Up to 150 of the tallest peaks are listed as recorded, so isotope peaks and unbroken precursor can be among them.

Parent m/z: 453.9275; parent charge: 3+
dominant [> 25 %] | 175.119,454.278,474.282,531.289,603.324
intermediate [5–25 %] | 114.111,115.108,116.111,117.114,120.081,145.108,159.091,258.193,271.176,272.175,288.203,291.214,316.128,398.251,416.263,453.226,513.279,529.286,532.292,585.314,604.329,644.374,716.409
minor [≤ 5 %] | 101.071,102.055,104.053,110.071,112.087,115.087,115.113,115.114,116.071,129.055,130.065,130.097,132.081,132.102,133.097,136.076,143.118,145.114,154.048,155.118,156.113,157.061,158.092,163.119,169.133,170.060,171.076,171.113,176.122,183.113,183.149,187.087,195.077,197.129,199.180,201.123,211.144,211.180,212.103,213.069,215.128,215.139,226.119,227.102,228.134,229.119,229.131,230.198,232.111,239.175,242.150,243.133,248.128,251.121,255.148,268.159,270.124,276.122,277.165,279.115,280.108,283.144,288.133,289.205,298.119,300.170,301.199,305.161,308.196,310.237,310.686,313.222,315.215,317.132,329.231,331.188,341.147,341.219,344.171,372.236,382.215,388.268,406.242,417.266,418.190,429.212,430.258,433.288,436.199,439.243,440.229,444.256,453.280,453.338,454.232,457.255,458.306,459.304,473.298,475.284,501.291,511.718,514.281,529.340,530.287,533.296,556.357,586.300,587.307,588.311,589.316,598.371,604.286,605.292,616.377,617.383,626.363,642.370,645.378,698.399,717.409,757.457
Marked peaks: 175.119 is y_1 +R, 288.203 is y_2 +I, 474.282 is y_3 +W, 603.324 is y_4 +E, 716.409 is y_5 +L, 258.193 is b_1 +[iTRAQ4plex]-L, 329.231 is b_2 +A, 416.263 is b_3 +S, 531.289 is b_4 +D, 644.374 is b_5 +L, 757.457 is b_6 +L, 158.092 is y_1-NH3, 271.176 is y_2-NH3, 457.255 is y_3-NH3, 229.131 is y_3-NH3++, 585.314 is y_4-H2O, 586.300 is y_4-NH3, 698.399 is y_5-H2O, 406.242 is y_6-H2O++, 398.251 is b_3-H2O, 513.279 is b_4-H2O, 626.363 is b_5-H2O, 230.198 is a_1, 388.268 is a_3, 616.377 is a_5, 201.123 is DL-CO internal, 215.139 is LE-CO internal, 229.119 is DL internal, 243.133 is LE internal, 272.175 is WI-CO internal, 288.133 is EW-CO internal, 298.119 is EW-H2O internal, 300.170 is WI internal, 316.128 is EW internal, 429.212 is LEW internal, 102.055 is immonium E, 112.087 is immonium R-NH3, 159.091 is immonium W, 145.108 is cleaved tag, 114.111 is tag reporter, 115.108 is tag reporter, 115.113 is tag reporter, 115.114 is tag reporter, 116.111 is tag reporter, 117.114 is tag reporter, 176.122 is y_1 isotope, 289.205 is y_2 isotope, 317.132 is EW internal isotope, 417.266 is b_3 isotope, 475.284 is y_3 isotope, 514.281 is b_4-H2O isotope, 532.292 is b_4 isotope, 533.296 is b_4 2nd isotope, 587.307 is y_4-NH3 isotope, 604.329 is y_4 isotope, 617.383 is a_5 isotope, 645.378 is b_5 isotope, 717.409 is y_5 isotope
Peptide matches:
  [iTRAQ4plex]-LASDLLEWIR, very high, 99%
Mods: an iTRAQ 4-plex tag on the N-terminus; Monoisotopic mass: 1358.7680 Da; Mass error: -5.4 ppm; Share of listed intensity explained: 70%; Bonds covered: 9 of 9; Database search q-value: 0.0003; Order taken from the database: none

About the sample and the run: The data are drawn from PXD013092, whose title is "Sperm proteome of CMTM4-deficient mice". The sample was prepared from Mus musculus. Sample conditions: material: sperm; itraq mix: Cmtm4 knockout and wild type. Proteolytic enzyme: trypsin. The spectra were recorded on Q Exactive.